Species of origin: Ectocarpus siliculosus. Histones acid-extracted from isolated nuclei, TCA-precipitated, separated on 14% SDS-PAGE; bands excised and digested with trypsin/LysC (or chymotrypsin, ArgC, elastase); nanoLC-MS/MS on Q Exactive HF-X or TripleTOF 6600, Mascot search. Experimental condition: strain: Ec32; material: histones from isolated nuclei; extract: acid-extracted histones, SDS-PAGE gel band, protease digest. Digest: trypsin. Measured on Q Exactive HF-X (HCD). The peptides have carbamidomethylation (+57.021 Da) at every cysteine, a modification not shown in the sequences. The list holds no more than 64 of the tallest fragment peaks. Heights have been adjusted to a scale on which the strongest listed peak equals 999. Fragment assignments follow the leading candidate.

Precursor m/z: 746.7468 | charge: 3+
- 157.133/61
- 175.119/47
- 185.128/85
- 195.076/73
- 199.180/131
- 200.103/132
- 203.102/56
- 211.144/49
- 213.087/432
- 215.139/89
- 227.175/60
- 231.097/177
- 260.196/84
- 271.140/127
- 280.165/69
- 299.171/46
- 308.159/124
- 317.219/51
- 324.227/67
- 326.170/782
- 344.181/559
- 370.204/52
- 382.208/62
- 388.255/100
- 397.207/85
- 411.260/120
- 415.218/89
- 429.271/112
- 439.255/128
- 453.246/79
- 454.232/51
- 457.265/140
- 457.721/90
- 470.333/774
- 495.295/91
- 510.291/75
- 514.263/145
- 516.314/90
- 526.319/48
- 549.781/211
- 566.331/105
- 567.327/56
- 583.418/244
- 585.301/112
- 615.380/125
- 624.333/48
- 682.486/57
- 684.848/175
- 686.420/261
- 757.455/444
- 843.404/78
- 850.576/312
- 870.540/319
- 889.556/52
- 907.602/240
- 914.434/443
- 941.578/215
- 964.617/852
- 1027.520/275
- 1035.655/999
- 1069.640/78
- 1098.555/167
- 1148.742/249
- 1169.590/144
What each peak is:
260.196,y2
317.219,y3
388.255,y4
516.314,y5
615.380,y6
686.420,y7
757.455,y8
870.540,y9
941.578,y10
1069.640,y11
843.404,b8
914.434,b9
457.721,b9(2+)
1027.520,b10
514.263,b10(2+)
1098.555,b11
549.781,b11(2+)
1169.590,b12
585.301,b12(2+)
684.848,b14(2+)
271.140,internal AAQ
299.171,internal AVQ
Peptide call: KGPPANYDAIAAQAIAAVQAGLK (very strong, 99%)
PTMs: none | Formula: C100H164N28O30 | Calculated mass: 2237.2168 Da | Intensity explained: 32% | Protein: DUF1995 domain-containing protein (Esi_0071_0071, D7G642) | Protein's organism: Ectocarpus siliculosus | Measured neutral mass: 2237.219 Da | Order not fixed by the main ion series: K1-D8, L22-K23
Another precursor seems to contribute: ETLIAGGPAVLPLLK [z=2] - b2 231.097, b3 344.181, b4 457.265, y4 470.333, y5 583.418, y6 682.486, y8 850.576, y9 907.602, y10 964.617, y11 1035.655, y12 1148.742